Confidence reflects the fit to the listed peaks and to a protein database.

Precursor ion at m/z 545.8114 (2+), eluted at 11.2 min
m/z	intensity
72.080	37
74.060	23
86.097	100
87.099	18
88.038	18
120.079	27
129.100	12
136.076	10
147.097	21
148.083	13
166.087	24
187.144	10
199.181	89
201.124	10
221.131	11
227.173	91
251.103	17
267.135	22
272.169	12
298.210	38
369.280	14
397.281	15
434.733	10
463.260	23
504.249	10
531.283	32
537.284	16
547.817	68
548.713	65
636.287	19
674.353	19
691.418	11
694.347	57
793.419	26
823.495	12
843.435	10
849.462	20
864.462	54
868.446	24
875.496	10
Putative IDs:
1) LIAVYVEQR [0.99]
Elemental formula: C50H83N13O14; Calculated monoisotopic mass: 1089.6182 Da; Mass error: -9.2 ppm; Explained intensity: 52%; Bonds covered: 4 of 8; Protein: Sulphite reductase hemoprotein, beta subunit (cysI, Q88KB9); Protein positions: 515-523; Organism: Pseudomonas putida; Observed mass: 1089.608 Da; Order taken from the database: V6-R9
Explained peaks: 72.080 [imm. V] | 86.097 [imm. L/I] | 87.099 [imm. L/I M+1] | 136.076 [imm. Y] | 199.181 [a2] | 227.173 [b2] | 298.210 [b3] | 369.280 [a4] | 397.281 [b4] | 531.283 [y4] | 694.347 [y5] | 793.419 [y6] | 864.462 [y7]

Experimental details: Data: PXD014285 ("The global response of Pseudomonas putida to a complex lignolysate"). Sample: Pseudomonas putida KT2440. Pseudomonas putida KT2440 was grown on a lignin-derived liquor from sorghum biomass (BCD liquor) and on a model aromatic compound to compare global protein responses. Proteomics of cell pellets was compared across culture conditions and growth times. The sample: strain: KT2440; material: cell pellet; time: 10 hours. Protease for the digest: trypsin. MS instrument: 6550 iFunnel Q-TOF LC/MS.